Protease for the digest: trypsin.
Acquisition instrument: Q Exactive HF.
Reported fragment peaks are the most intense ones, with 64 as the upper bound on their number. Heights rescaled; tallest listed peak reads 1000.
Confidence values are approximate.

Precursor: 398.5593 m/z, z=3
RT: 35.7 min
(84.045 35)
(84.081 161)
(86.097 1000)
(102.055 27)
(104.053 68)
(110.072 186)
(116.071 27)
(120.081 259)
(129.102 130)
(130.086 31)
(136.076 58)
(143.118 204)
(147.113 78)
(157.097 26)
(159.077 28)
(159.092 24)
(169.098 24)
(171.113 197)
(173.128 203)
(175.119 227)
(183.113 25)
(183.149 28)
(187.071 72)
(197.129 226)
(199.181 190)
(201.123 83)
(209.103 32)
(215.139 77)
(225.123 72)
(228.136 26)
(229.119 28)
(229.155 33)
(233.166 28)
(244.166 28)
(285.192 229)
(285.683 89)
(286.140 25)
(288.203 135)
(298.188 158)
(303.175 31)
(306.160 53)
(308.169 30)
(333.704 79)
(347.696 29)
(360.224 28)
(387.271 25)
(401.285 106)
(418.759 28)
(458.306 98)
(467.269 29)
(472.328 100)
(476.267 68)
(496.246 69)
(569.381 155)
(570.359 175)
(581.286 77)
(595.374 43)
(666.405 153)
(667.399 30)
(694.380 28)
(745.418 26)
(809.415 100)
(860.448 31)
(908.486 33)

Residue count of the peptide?
Residue count: 11.

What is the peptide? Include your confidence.
- ELDAVAHAVIR (99%)

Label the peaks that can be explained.
86.10 imm. L/I; 175.12 y1; 143.12 internal-AV-CO; 171.11 internal-AV; 110.07 imm. H; 298.19 y5++; 666.41 y6; 288.20 y2; 458.31 y4; 201.12 internal-LD-CO; 333.70 y6++; 581.29 b6-H2O; 215.14 a2; 187.07 internal-DA; 225.12 b2-H2O; 476.27 y9++; 595.37 y5; 84.05 imm. E-H2O; 209.10 internal-AH; 308.17 internal-VAH; 467.27 y9-H2O++; 229.12 internal-LD; 418.76 y8++; 159.08 internal-DA-CO; 102.06 a1; 286.14 internal-DAV; 387.27 y3

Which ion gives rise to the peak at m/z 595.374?
m/z 595.374 = y5; the last 5 residues (HAVIR), charge 1+.

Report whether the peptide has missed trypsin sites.
Missed cleavages: none.